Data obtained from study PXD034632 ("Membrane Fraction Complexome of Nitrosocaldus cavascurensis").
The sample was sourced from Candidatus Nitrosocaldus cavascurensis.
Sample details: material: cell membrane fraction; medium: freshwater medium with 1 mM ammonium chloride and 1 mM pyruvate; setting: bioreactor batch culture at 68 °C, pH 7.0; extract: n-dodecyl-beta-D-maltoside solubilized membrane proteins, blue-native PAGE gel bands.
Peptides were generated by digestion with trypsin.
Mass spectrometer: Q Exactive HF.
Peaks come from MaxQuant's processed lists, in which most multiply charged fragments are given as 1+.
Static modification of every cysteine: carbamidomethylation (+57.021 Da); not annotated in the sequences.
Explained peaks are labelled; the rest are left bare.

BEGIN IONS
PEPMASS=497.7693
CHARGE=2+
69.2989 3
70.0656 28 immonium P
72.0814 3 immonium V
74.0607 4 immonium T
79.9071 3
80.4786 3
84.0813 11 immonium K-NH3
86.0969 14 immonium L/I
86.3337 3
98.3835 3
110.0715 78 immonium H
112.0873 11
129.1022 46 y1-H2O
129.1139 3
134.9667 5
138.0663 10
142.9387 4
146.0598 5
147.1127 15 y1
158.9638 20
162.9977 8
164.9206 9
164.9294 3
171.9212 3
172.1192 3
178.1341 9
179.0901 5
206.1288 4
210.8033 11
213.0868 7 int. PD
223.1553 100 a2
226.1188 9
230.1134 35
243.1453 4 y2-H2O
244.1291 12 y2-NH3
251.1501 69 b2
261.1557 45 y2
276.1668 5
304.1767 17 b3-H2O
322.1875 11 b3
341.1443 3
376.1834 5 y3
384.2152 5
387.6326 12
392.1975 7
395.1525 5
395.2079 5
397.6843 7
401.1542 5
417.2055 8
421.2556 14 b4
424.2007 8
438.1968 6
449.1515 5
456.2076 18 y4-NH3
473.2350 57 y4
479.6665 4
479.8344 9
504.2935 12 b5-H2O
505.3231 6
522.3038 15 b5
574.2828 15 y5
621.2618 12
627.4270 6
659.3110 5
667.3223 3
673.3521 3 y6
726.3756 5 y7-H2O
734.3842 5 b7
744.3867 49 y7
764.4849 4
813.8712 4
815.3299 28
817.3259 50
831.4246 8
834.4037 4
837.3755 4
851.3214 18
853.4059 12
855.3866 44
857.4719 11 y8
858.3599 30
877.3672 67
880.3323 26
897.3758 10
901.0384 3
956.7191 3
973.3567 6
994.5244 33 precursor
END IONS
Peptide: HIAVTPDNK
Conf.: firm
Elemental formula: C43H71N13O14
Calculated monoisotopic mass: 993.5243 Da
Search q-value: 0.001
Source protein: YNCE-like beta-propeller domain-containing protein (NCAV_0415, A0A2K5APS5)
Taxon: Candidatus Nitrosocaldus
Peptide ends: one end was not made by the enzyme
Residues whose order the peaks leave open: none